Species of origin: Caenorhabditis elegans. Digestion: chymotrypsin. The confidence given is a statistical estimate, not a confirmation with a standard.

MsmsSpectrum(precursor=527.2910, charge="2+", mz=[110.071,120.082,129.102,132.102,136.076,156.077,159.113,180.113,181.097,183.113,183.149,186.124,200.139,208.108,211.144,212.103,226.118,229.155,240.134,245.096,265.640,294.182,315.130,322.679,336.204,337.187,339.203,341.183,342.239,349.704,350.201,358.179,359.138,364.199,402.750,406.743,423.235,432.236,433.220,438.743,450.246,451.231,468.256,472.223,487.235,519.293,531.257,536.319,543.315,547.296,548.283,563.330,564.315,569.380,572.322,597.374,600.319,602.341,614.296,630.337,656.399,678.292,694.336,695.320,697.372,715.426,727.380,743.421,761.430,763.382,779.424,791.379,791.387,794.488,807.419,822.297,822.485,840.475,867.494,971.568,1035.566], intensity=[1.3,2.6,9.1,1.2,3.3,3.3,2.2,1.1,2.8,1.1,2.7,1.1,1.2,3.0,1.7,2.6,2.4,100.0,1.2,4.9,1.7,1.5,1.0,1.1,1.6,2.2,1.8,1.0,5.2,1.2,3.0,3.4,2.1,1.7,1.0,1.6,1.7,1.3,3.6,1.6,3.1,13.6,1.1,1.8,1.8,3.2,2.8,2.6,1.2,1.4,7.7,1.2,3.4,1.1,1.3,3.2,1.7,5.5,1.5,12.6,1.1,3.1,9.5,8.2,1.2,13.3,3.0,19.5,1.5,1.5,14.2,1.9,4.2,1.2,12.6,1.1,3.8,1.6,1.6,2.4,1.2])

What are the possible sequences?
QPKNPM[Oxidation]LPL
Confidence in the match: very high, 99%

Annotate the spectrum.
229.155: y2, 451.231: b4-NH3, 807.419: b7-H2O, 694.336: b6-H2O, 695.320: b6-NH3, 548.283: b5-NH3, 342.239: y3, 245.096: internal PM[Oxidation], 358.179: internal PM[Oxidation]L, 450.246: b4-H2O, 208.108: b2-H2O, 212.103: internal NP, 226.118: b2, 337.187: b3-NH3, 359.138: internal NPM[Oxidation], 472.223: internal NPM[Oxidation]L, 487.235: internal KNPM[Oxidation], 211.144: y2-H2O, 336.204: b3-H2O, 761.430: b7-CH4SO, 547.296: b5-H2O, 132.102: y1, 697.372: internal PKNPM[Oxidation]L, 468.256: b4

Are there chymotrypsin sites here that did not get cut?
Zero.

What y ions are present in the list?
y1, y2 and y3.

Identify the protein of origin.
Hydroxyacid-oxoacid transhydrogenase, mitochondrial (hphd-1, Q9U2M4), residues 170 to 178.